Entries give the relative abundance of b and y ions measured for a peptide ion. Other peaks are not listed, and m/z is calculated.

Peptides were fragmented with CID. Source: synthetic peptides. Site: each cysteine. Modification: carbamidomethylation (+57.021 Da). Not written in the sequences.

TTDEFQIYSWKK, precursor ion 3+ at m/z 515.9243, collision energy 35
> (672.335, 1000) "y10^2+"
> (722.859, 170) "y11^2+"
> (203.103, 64) "b2"
> (550.300, 40) "y8^2+"
> (711.382, 32) "y5"
> (548.319, 21) "y4"
> (447.172, 18) "b4"
> (824.466, 12) "y6"
> (412.737, 12) "y6^2+"
> (356.195, 10) "y5^2+"
> (461.287, 8) "y3"
> (476.766, 6) "y7^2+"
> (275.208, 6) "y2"
> (835.383, 5) "b7"
> (274.663, 4) "y4^2+"
> (318.130, 3) "b3"
> (594.241, 3) "b5"
> (147.113, 1) "y1"
> (1099.594, 1) "y8"
> (952.525, 1) "y7"
> (998.447, 1) "b8"
> (231.147, 1) "y3^2+"
> (1271.558, 1) "b10"

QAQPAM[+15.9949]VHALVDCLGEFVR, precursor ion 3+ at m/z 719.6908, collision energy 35
> (915.456, 1000) "y16^2+"
> (607.320, 318) "y5"
> (995.461, 195) "y8"
> (880.435, 123) "y7"
> (979.485, 115) "y17^2+"
> (1094.530, 100) "y9"
> (757.893, 78) "y13^2+"
> (421.256, 76) "y3"
> (550.298, 58) "y4"
> (831.411, 58) "y14^2+"
> (1207.614, 56) "y10"
> (498.234, 40) "y8^2+"
> (581.805, 40) "b11^2+"
> (1015.003, 36) "y18^2+"
> (1278.651, 36) "y11"
> (639.319, 35) "b12^2+"
> (639.829, 35) "y11^2+"
> (604.311, 32) "y10^2+"
> (475.729, 31) "b9^2+"
> (328.162, 30) "b3"
> (950.451, 30) "b9"
> (942.443, 24) "b17^2+"
> (866.929, 23) "y15^2+"
> (440.721, 23) "y7^2+"
> (547.769, 21) "y9^2+"
> (804.387, 19) "b15^2+"
> (868.908, 19) "b16^2+"
> (775.876, 19) "b14^2+"
> (274.187, 18) "y2"
> (1162.604, 15) "b11"
> (532.271, 15) "b10^2+"
> (991.977, 13) "b18^2+"
> (879.414, 12) "b8"
> (643.287, 11) "b6"
> (360.706, 10) "y6^2+"
> (1063.535, 6) "b10"
> (742.355, 6) "b7"
> (720.404, 6) "y6"
> (425.214, 5) "b4"
> (304.164, 5) "y5^2+"
> (496.251, 4) "b5"
> (1277.631, 4) "b12"
> (275.653, 3) "y4^2+"
> (1415.710, 1) "y12"
> (1514.778, 1) "y13"
> (211.132, 1) "y3^2+"
> (1550.745, 1) "b14"

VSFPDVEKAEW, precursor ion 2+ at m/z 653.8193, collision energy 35
> (560.769, 1000) "y9^2+"
> (973.463, 798) "y8"
> (973.499, 798) "b9"
> (487.235, 424) "y8^2+"
> (487.253, 424) "b9^2+"
> (1102.542, 319) "b10"
> (205.097, 83) "y1"
> (551.774, 80) "b10^2+"
> (662.314, 67) "y5"
> (761.383, 60) "y6"
> (876.410, 57) "y7"
> (533.272, 50) "y4"
> (1120.531, 49) "y9"
> (334.140, 34) "y2"
> (334.176, 34) "b3"
> (645.324, 28) "b6"
> (604.285, 22) "y10^2+"
> (902.462, 21) "b8"
> (774.367, 21) "b7"
> (546.256, 20) "b5"
> (1207.563, 15) "y10"
> (405.177, 12) "y3"
> (431.229, 9) "b4"
> (187.108, 4) "b2"
> (438.709, 3) "y7^2+"
> (381.195, 1) "y6^2+"

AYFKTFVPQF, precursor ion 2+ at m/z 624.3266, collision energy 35
> (857.456, 1000) "b7"
> (391.198, 917) "y3"
> (541.787, 491) "b9^2+"
> (490.266, 123) "y4"
> (1082.567, 97) "b9"
> (758.387, 88) "b6"
> (1013.545, 69) "y8"
> (738.382, 53) "y6"
> (510.271, 53) "b4"
> (507.276, 47) "y8^2+"
> (954.508, 46) "b8"
> (866.477, 41) "y7"
> (235.108, 38) "b2"
> (611.319, 30) "b5"
> (382.176, 27) "b3"
> (294.145, 27) "y2"
> (637.334, 10) "y5"
> (306.163, 3) "b5^2+"
> (429.231, 1) "b7^2+"
> (1176.609, 1) "y9"

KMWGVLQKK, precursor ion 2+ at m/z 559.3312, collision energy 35
> (858.520, 1000) "y7"
> (989.560, 833) "y8"
> (495.284, 748) "y8^2+"
> (971.549, 571) "b8"
> (672.440, 371) "y6"
> (843.455, 280) "b7"
> (516.350, 196) "y4"
> (602.312, 195) "b5"
> (715.396, 178) "b6"
> (429.763, 155) "y7^2+"
> (486.278, 92) "b8^2+"
> (260.143, 88) "b2"
> (422.231, 83) "b7^2+"
> (446.222, 79) "b3"
> (615.419, 79) "y5"
> (275.208, 58) "y2"
> (403.266, 49) "y3"
> (503.243, 43) "b4"
> (358.202, 17) "b6^2+"
> (336.724, 5) "y6^2+"
> (252.125, 3) "b4^2+"
> (308.213, 2) "y5^2+"

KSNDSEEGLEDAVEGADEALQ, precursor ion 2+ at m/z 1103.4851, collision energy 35
> (1030.451, 1000) "b20^2+"
> (1374.602, 548) "b13"
> (1503.645, 325) "b14"
> (832.368, 269) "y8"
> (960.427, 231) "b9"
> (973.909, 226) "b19^2+"
> (1275.534, 212) "b12"
> (1631.703, 170) "b16"
> (1089.469, 145) "b10"
> (931.437, 135) "y9"
> (1246.543, 133) "y12"
> (703.326, 132) "y7"
> (1204.496, 129) "b11"
> (790.321, 117) "b7"
> (1416.649, 112) "y14"
> (1946.810, 90) "b19"
> (938.390, 72) "b18^2+"
> (1002.474, 64) "y10"
> (661.279, 59) "b6"
> (1545.692, 50) "y15"
> (1560.666, 47) "b15"
> (847.343, 41) "b8"
> (816.355, 41) "b16^2+"
> (1875.773, 40) "b18"
> (1876.793, 40) "y18"
> (575.267, 39) "y5"
> (1359.627, 37) "y13"
> (445.204, 32) "b4"
> (1746.730, 30) "b17"
> (873.869, 30) "b17^2+"
> (1761.766, 23) "y17"
> (638.270, 18) "b12^2+"
> (752.326, 14) "b14^2+"
> (1117.501, 14) "y11"
> (646.304, 14) "y6"
> (460.240, 12) "y4"
> (532.236, 9) "b5"
> (331.198, 7) "y3"
> (1674.734, 6) "y16"
> (545.238, 4) "b10^2+"